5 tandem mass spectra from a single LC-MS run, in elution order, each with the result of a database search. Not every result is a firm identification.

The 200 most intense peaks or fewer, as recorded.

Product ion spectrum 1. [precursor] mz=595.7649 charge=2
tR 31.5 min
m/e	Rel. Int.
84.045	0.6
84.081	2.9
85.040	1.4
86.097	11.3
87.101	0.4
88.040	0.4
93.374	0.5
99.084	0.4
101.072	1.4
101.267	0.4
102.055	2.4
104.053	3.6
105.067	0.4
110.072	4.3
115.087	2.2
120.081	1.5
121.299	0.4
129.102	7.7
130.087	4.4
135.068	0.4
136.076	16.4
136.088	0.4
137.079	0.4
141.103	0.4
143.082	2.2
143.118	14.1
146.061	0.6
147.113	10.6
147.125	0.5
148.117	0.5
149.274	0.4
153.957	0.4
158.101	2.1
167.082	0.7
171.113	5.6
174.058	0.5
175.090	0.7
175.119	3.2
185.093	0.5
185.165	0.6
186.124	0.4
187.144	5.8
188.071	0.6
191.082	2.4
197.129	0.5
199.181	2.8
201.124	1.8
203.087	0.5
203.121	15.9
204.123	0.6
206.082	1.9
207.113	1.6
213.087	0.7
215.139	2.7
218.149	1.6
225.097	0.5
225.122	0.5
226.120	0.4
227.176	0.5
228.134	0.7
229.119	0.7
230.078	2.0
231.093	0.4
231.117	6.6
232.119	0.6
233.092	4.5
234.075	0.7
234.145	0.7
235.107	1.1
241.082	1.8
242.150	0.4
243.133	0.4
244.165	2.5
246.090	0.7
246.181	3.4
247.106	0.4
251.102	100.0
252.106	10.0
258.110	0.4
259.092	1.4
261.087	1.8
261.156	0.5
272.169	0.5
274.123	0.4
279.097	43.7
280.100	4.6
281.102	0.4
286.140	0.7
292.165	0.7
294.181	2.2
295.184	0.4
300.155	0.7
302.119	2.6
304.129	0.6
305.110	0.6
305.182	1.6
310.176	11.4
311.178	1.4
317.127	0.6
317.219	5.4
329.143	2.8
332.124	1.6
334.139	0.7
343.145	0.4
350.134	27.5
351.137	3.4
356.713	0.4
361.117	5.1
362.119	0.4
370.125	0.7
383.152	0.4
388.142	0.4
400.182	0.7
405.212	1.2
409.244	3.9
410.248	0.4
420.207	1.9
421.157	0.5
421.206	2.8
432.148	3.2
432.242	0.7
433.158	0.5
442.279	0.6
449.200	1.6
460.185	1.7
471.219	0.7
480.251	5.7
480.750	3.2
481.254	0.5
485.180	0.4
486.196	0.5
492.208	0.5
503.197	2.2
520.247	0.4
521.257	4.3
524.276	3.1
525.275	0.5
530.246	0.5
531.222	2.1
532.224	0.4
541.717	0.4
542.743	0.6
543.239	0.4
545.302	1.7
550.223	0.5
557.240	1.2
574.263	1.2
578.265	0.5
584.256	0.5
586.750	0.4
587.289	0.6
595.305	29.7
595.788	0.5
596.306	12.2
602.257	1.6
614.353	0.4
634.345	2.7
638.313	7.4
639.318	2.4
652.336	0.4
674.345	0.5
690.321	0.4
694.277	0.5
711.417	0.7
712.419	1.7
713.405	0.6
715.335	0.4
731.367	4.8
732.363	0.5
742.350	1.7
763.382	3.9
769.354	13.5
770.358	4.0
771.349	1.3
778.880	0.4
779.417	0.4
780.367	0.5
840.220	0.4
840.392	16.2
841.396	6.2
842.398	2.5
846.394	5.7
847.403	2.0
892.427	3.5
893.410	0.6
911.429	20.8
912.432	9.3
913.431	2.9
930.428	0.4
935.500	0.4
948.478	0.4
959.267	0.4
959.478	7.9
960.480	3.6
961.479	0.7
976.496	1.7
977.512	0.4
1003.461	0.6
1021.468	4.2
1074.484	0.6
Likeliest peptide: DYAAMNDVYK via the M+1 peak
Confidence: very strong, 99%
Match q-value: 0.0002
Stretches of unproven order: none
Ions assigned: a2 at 251.102, b2 at 279.097, b3 at 350.134, y8 at 911.429, immonium Y at 136.076, y7 at 840.392, y6 at 769.354, y2 at 310.176, y1 at 147.113, a2 isotope at 252.106, y8 isotope at 912.432, y1-H2O at 129.102, y5 at 638.313, y7 isotope at 841.396, int MND at 361.117, b2 isotope at 280.100, y1-NH3 at 130.087, y6 isotope at 770.358, y3 at 409.244, immonium M at 104.053, b3 isotope at 351.137, y4 at 524.276, immonium K-NH3 at 84.081, y8 2nd isotope at 913.431, int NDV at 329.143, y7 2nd isotope at 842.398, y5 isotope at 639.318, int AA-CO at 115.087, int AA at 143.082, int ND at 230.078, b2-H2O at 261.087, int MNDV at 460.185, int YA-CO at 207.113, b3-H2O at 332.124, y2 isotope at 311.178, int YA at 235.107, int AM-CO at 175.090, y2-H2O at 292.165, int MN at 246.090, y8-H2O at 893.410, int AMN at 317.127, y9 at 1074.484, y1 isotope at 148.117, int NDVY at 492.208, y4 isotope at 525.275, int AM at 203.087, parent-NH3++ at 586.750, y3 isotope at 410.248, int AAM at 274.123, a1 at 88.040, b2 2nd isotope at 281.102, immonium Y isotope at 137.079, int MND isotope at 362.119

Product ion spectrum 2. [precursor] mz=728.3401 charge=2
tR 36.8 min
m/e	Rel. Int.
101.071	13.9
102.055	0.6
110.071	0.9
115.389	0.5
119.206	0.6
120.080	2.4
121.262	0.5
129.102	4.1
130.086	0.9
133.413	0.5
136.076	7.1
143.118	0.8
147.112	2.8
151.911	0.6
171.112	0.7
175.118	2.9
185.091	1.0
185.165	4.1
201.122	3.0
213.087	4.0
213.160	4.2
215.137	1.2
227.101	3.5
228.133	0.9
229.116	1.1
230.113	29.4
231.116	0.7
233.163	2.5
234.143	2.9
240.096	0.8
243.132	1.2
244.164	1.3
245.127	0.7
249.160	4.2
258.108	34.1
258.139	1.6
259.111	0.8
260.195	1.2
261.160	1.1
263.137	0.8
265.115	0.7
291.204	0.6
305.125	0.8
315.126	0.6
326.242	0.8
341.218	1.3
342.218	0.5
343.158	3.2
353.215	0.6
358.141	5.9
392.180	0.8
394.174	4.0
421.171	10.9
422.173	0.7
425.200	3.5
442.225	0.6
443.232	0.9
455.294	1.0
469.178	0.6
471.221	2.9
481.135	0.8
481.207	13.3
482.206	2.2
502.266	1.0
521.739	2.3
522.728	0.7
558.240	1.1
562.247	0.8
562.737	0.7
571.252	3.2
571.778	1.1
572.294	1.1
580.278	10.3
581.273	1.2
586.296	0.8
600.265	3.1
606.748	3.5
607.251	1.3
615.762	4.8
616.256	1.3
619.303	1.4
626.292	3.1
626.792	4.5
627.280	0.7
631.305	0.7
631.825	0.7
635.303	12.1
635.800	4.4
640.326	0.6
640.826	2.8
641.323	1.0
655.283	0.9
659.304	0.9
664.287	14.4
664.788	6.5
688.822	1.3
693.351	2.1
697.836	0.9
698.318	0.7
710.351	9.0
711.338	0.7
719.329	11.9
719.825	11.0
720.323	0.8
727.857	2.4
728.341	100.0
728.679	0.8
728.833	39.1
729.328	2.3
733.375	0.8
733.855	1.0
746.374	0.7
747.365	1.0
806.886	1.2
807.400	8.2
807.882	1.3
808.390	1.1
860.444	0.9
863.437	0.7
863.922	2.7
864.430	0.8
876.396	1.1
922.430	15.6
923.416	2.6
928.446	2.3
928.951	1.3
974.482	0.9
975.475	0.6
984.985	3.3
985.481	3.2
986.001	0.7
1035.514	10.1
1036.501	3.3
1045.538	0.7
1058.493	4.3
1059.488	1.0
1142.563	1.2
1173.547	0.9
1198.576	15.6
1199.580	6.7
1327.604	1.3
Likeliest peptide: [Carbamidomethyl]-AEYIDNIVSC[Carbamidomethyl]SK
Confidence: moderate, 75%
Could also be: AE[Carbamidomethyl]YIDNIVSC[Carbamidomethyl]SK [very weak, 5%]
Same sequence; the site is what is uncertain.
Ions assigned (best match): parent++ at 728.341, b2 at 258.108, a2 at 230.113, y8 at 922.430, y10 at 1198.576, a1 at 101.071, y4 at 481.207, parent-H2O++ at 719.329, parent-H2O++ isotope at 719.825, b3 at 421.171, y5 at 580.278, y9 at 1035.514, y7 at 807.400, immonium Y at 136.076, y10 isotope at 1199.580, int IV at 213.160, int IV-CO at 185.165, y1-H2O at 129.102, y3 at 394.174, int IDN at 343.158, int ID-CO at 201.122, y2 at 234.143, y1 at 147.112, y4 isotope at 482.206, y6 at 693.351, y11 at 1327.604, b7 at 876.396, int ID at 229.116, y1-NH3 at 130.086, int NI at 228.133, parent-H2O++ 2nd isotope at 720.323, b2-H2O at 240.096, int YID at 392.180, b2 isotope at 259.111, b3 isotope at 422.173, a2 isotope at 231.116, int DNIV at 442.225, immonium E at 102.055

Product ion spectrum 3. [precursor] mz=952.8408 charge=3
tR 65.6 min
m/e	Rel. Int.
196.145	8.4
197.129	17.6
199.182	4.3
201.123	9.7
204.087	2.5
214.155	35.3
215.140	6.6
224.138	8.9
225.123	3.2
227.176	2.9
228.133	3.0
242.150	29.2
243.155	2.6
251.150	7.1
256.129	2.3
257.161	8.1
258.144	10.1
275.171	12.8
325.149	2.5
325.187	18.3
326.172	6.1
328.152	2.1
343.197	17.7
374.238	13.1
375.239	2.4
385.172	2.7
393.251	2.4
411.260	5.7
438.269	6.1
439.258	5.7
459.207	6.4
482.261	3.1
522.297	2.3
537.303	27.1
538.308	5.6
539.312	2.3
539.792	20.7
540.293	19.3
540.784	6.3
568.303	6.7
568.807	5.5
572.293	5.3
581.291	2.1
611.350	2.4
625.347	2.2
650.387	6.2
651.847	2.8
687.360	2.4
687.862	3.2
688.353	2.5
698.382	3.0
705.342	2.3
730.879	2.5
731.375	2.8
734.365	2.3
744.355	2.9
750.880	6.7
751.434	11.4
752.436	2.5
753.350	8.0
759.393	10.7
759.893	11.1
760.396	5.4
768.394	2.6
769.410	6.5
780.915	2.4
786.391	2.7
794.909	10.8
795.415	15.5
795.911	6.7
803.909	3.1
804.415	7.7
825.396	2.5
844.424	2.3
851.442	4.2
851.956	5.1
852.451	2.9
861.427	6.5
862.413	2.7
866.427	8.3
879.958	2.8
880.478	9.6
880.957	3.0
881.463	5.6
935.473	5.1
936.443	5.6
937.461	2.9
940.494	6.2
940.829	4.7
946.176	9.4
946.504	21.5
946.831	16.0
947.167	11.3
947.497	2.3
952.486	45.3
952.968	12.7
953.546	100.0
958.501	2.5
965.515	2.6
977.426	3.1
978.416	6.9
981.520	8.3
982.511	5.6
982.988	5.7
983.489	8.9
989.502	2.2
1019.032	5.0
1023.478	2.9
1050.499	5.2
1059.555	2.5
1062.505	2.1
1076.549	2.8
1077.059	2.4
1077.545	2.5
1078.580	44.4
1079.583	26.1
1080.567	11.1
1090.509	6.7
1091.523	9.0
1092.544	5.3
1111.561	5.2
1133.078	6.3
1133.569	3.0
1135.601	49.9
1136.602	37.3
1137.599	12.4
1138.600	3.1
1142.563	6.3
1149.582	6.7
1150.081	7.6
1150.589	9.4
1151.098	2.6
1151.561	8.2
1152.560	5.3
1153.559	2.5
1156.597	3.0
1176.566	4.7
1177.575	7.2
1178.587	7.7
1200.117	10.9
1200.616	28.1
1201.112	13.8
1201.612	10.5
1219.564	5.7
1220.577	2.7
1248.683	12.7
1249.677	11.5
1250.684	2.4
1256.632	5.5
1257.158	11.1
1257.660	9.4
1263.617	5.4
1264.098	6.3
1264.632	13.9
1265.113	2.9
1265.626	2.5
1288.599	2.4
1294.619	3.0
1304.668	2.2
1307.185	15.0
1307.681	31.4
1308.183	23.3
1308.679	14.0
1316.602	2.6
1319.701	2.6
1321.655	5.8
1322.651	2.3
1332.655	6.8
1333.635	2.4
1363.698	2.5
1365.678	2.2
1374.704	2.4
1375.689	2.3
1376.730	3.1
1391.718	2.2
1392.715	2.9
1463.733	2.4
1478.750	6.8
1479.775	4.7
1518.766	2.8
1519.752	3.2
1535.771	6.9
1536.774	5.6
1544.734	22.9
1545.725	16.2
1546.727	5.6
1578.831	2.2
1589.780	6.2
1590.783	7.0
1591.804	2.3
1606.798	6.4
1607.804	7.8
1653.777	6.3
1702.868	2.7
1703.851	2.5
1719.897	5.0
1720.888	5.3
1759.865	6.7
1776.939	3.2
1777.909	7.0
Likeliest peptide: QLTITFDRPTFASGALGPTETIYVQK via the M+2 peak
Confidence: very strong, 99%
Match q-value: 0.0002
Stretches of unproven order: Q1-L2, F6-R8, P9-A12, Q25-K26
Ions assigned: y10 at 1135.601, y9 at 1078.580, y10 isotope at 1136.602, a2 at 214.155, y24++ isotope at 1307.681, b2 at 242.150, y22++ isotope at 1200.616, y4 at 537.303, y9 isotope at 1079.583, y24++ 2nd isotope at 1308.183, parent-NH3+++ at 946.504, y9++ at 539.792, y9++ isotope at 540.293, b3-H2O at 325.187, b3 at 343.197, int LT-H2O at 197.129, parent-NH3+++ isotope at 946.831, b15-H2O++ isotope at 795.415, y24++ at 1307.185, y24++ 3rd isotope at 1308.679, y22++ 2nd isotope at 1201.112, y3 at 374.238, y2 at 275.171, y11 at 1248.683, y10 2nd isotope at 1137.599, y11 isotope at 1249.677, y6 at 751.434, parent-NH3+++ 2nd isotope at 947.167, b14-NH3++ at 759.893, y22++ at 1200.117, b15-H2O++ at 794.909, b14-H2O++ at 759.393, y22++ 3rd isotope at 1201.612, y2-NH3 at 258.144, y7 at 880.478, y21++ 2nd isotope at 1150.589, parent-H2O+++ at 946.176, b2-H2O at 224.138, y8 at 981.520, y2-H2O at 257.161, b15 isotope at 1607.804, b15++ isotope at 804.415, y21++ isotope at 1150.081, b15-NH3 isotope at 1590.783, b14 at 1535.771, b13 at 1478.750, y21++ at 1149.582, y10++ at 568.303, b15-H2O++ 2nd isotope at 795.911, int LT at 215.140, b15 at 1606.798, y5 at 650.387, b15-NH3 at 1589.780, y18++ at 940.494, b4-H2O at 438.269, b3-NH3 at 326.172, b4-NH3 at 439.258, y4 isotope at 538.308, b14 isotope at 1536.774, y10++ isotope at 568.807, b14-NH3++ isotope at 760.396, b16 isotope at 1720.888, b16-NH3++ at 851.956, b16 at 1719.897, b16-H2O++ at 851.442, b2-NH3 at 225.123, b17 at 1776.939, b12-NH3++ at 687.862, y8-H2O++ at 482.261, y10 3rd isotope at 1138.600, b15++ at 803.909, y13 at 1376.730, b10-NH3 at 1156.597, int VQ at 228.133, b12 isotope at 1392.715, b16-NH3++ isotope at 852.451, b13-NH3++ at 731.375, b17-H2O++ at 879.958, b14-NH3 at 1518.766, b11-H2O++ at 651.847, int GPTE at 385.172, b16-NH3 at 1702.868, b14++ at 768.394, y21++ 3rd isotope at 1151.098, y12 at 1319.701, b2 isotope at 243.155, b13-H2O++ at 730.879, y6 isotope at 752.436, b8-NH3 at 958.501, b12-NH3 at 1374.704, b6-NH3 at 687.360, y11 2nd isotope at 1250.684, y3 isotope at 375.239, int PTETIY at 705.342, y4 2nd isotope at 539.312, int GPT at 256.129, parent-NH3+++ 3rd isotope at 947.497, b12 at 1391.718, a15 at 1578.831, int PTE at 328.152

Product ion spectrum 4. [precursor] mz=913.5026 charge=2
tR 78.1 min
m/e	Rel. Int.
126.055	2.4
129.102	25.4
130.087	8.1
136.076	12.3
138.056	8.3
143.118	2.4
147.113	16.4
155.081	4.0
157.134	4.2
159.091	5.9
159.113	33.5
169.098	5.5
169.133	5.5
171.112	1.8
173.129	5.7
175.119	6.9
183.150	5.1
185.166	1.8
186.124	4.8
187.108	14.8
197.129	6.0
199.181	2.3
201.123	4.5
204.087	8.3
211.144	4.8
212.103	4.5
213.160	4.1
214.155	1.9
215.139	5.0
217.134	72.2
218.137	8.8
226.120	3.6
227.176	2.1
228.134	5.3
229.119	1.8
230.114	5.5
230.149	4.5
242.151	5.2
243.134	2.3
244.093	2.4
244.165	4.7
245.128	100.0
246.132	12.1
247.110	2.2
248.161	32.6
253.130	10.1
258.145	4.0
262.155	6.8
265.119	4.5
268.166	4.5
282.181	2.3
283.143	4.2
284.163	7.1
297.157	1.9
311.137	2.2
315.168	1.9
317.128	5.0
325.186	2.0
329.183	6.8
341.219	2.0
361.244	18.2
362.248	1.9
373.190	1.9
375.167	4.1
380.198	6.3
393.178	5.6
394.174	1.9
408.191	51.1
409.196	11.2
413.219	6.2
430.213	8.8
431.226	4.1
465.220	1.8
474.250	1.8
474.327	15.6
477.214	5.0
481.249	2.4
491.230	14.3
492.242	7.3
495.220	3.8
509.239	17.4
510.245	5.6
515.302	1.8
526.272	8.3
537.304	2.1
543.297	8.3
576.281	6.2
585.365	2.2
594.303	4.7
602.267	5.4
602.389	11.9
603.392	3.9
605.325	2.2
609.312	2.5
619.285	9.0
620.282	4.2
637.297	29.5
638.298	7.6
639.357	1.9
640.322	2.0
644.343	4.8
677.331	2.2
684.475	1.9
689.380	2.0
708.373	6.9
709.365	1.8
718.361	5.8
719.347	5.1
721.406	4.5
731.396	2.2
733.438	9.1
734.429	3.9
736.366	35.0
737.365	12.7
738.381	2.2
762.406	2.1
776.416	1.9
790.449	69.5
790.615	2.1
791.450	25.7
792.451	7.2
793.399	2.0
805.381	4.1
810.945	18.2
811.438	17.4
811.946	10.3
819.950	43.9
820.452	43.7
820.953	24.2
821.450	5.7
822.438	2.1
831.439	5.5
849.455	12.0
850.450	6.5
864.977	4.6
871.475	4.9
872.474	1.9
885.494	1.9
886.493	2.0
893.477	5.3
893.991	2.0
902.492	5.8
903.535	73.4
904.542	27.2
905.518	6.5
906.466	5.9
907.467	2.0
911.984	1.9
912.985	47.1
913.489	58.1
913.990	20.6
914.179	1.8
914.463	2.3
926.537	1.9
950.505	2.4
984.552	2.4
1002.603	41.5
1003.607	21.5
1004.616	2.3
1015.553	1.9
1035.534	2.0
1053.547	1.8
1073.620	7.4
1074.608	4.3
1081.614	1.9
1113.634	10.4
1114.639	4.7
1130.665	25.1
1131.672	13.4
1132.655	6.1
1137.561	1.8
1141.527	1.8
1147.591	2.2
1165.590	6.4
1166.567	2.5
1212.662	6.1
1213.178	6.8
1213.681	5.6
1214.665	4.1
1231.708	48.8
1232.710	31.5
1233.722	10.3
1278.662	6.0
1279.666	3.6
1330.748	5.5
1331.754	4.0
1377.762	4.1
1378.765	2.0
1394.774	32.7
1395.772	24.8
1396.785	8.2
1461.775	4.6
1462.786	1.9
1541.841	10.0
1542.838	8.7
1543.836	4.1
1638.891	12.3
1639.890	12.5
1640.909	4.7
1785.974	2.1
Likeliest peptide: SVPFYTQVLGMQLLTK via the M+1 peak
Confidence: very strong, 99%
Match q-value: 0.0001
Stretches of unproven order: S1-V2, G10-M11
Ions assigned: int PF at 245.128, y8 at 903.535, int PF-CO at 217.134, y7 at 790.449, int PFY at 408.191, y11 at 1231.708, y14++ at 819.950, y14++ isotope at 820.452, y9 at 1002.603, int PFYTQV at 736.366, a2 at 159.113, y12 at 1394.774, y2 at 248.161, y11 isotope at 1232.710, int PFYTQ at 637.297, y8 isotope at 904.542, y7 isotope at 791.450, y1-H2O at 129.102, y10 at 1130.665, y12 isotope at 1395.772, y14++ 2nd isotope at 820.953, y9 isotope at 1003.607, y3 at 361.244, y14-H2O++ at 810.945, int PFYT at 509.239, y1 at 147.113, y4 at 474.327, b2 at 187.108, y10 isotope at 1131.672, int PFYTQV isotope at 737.365, y14 isotope at 1639.890, y14 at 1638.891, immonium Y at 136.076, int PF isotope at 246.132, y5 at 602.389, int PFY isotope at 409.196, y10-NH3 at 1113.634, y11 2nd isotope at 1233.722, y13 at 1541.841, int PF-CO isotope at 218.137, int LGMQ at 430.213, y13 isotope at 1542.838, y12 2nd isotope at 1396.785, y1-NH3 at 130.087, int PFYTQ isotope at 638.298, int YTQV at 492.242, y7 2nd isotope at 792.451, b3 at 284.163, int TQV at 329.183, b5-H2O at 576.281, b4-H2O at 413.219, int VP at 197.129, y14++ 3rd isotope at 821.450, int PFYT isotope at 510.245, int YTQ at 393.178, int TQ at 230.114, int VP-CO at 169.133, b2-H2O at 169.098, int QV at 228.134, int QL at 242.151, int GMQ at 317.128, int LT at 215.139, y10-NH3 isotope at 1114.639, y2-H2O at 230.149, int YT at 265.119, int TQ-H2O at 212.103, int FY-CO at 283.143, int VL at 213.160, y13 2nd isotope at 1543.836, b7-H2O at 805.381, b4 at 431.226, int YTQ-H2O at 375.167, y5 isotope at 603.392, int LG-CO at 143.118, y9 2nd isotope at 1004.616, int LL-CO at 199.181, y5-NH3 at 585.365, int FY at 311.137, b6-H2O at 677.331, int YT-H2O at 247.110, int LL at 227.176, y12-NH3++ at 689.380, int QVL at 341.219, int QL-CO at 214.155, int MQL at 373.190, y3 isotope at 362.248, int LG at 171.112, int VL-CO at 185.166

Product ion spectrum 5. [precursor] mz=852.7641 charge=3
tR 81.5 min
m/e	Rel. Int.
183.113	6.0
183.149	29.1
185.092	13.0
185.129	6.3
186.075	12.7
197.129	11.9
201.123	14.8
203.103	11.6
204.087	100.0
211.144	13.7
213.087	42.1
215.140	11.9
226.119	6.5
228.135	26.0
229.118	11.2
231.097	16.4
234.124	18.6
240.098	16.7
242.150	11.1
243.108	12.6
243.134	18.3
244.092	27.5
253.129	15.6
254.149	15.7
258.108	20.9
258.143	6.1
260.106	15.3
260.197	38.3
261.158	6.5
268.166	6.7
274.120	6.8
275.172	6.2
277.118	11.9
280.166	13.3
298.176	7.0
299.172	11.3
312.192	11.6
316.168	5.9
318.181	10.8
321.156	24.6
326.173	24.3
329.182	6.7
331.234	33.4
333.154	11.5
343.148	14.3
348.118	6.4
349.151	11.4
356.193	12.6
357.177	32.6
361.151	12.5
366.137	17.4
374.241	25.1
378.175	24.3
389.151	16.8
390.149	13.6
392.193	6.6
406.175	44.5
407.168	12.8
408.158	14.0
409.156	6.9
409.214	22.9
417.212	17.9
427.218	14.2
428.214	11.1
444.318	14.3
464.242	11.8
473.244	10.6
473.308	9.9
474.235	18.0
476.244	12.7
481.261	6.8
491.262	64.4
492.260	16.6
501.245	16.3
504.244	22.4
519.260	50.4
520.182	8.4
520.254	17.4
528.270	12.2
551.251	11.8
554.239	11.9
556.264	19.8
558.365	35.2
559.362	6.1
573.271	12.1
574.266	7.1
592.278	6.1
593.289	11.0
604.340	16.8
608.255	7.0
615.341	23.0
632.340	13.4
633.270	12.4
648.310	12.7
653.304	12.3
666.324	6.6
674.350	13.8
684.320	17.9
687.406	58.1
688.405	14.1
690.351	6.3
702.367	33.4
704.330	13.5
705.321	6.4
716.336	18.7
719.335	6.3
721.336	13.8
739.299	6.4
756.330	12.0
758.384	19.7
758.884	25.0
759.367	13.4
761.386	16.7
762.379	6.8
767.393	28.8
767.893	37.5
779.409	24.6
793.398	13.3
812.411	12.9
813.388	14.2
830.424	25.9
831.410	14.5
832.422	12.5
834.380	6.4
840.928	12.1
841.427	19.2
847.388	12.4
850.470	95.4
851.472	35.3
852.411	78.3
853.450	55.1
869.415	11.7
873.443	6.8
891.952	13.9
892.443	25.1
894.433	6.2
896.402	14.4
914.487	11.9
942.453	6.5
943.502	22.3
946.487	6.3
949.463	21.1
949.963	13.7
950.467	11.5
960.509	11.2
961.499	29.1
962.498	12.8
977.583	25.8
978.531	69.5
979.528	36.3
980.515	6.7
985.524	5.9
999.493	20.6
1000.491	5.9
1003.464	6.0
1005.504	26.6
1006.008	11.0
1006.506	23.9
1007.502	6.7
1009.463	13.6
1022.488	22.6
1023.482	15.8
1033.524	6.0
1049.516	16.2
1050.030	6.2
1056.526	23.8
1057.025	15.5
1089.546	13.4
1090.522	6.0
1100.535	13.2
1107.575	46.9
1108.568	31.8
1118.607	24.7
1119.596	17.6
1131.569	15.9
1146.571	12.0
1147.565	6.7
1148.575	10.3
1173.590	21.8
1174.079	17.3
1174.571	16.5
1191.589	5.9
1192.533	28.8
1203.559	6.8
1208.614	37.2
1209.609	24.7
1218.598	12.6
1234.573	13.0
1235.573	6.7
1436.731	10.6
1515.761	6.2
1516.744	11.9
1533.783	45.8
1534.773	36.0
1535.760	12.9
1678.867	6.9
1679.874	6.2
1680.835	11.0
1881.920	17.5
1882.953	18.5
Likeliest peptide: GGAYGILENFPDLTEQYENLAIK via the M+1 peak
Confidence: very strong, 99%
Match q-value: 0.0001
Stretches of unproven order: G1-Y4, I22-K23
Ions assigned: y7 at 850.470, y8 at 978.531, a6 at 491.262, y6 at 687.406, b6 at 519.260, y9 at 1107.575, y13 at 1533.783, b5 at 406.175, y2 at 260.197, y13++ isotope at 767.893, y10 at 1208.614, y8 isotope at 979.528, y7 isotope at 851.472, y5 at 558.365, y3 at 331.234, int LEN at 357.177, y8-NH3 at 961.499, y13++ at 767.393, y13-NH3++ at 758.884, y10 isotope at 1209.609, a4 at 321.156, int PDL at 326.173, a5 at 378.175, b10 at 1022.488, int LENF at 504.244, int PDLTE at 556.264, y13-H2O++ at 758.384, y14++ isotope at 841.427, int PDLTEQ at 684.320, b8 at 761.386, b6-H2O at 501.245, b10 isotope at 1023.482, y4 at 444.318, int PDLT at 427.218, y6 isotope at 688.405, b7 at 632.340, y9-H2O at 1089.546, b12 at 1234.573, y8-NH3 isotope at 962.498, y14++ at 840.928, y13-NH3 at 1516.744, b4 at 349.151, int NLA at 299.172, y8-H2O at 960.509, int ENLA at 428.214, y14 at 1680.835, int FPDL at 473.244, y12 at 1436.731, y8-NH3++ at 481.261, b12 isotope at 1235.573, y13-H2O at 1515.761, y10-NH3 at 1191.589

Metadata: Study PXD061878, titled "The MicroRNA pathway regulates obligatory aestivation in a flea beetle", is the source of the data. The analysed material came from Psylliodes chrysocephalus. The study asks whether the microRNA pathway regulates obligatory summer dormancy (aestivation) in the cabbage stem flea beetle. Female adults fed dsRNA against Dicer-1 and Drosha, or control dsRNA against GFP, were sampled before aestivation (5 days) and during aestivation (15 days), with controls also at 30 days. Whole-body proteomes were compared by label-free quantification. Conditions of this sample: material: whole body, adult females (pool of 4). Protein digestion was performed with trypsin. Tandem mass spectra were obtained on Q Exactive by means of HCD fragmentation.